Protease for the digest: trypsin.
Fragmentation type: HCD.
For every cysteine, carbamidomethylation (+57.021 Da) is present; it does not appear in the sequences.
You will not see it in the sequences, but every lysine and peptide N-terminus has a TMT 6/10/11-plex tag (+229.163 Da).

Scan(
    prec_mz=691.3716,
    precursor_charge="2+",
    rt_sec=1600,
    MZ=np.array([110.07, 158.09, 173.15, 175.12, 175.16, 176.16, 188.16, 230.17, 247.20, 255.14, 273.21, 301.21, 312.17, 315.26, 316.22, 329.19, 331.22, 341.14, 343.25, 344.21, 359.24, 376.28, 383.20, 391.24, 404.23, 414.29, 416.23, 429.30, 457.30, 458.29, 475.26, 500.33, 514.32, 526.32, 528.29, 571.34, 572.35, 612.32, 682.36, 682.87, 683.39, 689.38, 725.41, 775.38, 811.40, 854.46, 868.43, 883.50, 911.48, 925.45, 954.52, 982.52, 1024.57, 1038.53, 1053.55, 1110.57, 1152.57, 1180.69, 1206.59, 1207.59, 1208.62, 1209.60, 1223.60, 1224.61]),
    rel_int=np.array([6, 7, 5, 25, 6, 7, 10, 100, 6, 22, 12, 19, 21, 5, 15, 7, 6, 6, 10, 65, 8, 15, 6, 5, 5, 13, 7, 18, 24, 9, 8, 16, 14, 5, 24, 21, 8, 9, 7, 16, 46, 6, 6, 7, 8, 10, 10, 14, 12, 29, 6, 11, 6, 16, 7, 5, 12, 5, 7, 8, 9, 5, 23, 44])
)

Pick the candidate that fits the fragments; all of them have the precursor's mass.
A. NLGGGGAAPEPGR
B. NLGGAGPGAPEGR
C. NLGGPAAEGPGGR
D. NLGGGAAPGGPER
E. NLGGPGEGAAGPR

Choice E (NLGGPGEGAAGPR).

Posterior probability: 0.99
Peak assignments:
y1	175.12
y3	329.19
y6	528.29
y9	811.40
y10	868.43
y11	925.45
y12	1038.53
b1	344.21
b2	457.30
b3	514.32
b4	571.34
b6	725.41
b7	854.46
b8	911.48
b9	982.52
b10	1053.55
b11	1110.57
y1-NH3	158.09
y2-NH3	255.14
y3-NH3	312.17
y4-NH3	383.20
a1	316.22
a2	429.30
a9	954.52
precursor-H2O++	682.36
internal GPGE	341.14
cleaved tag	230.17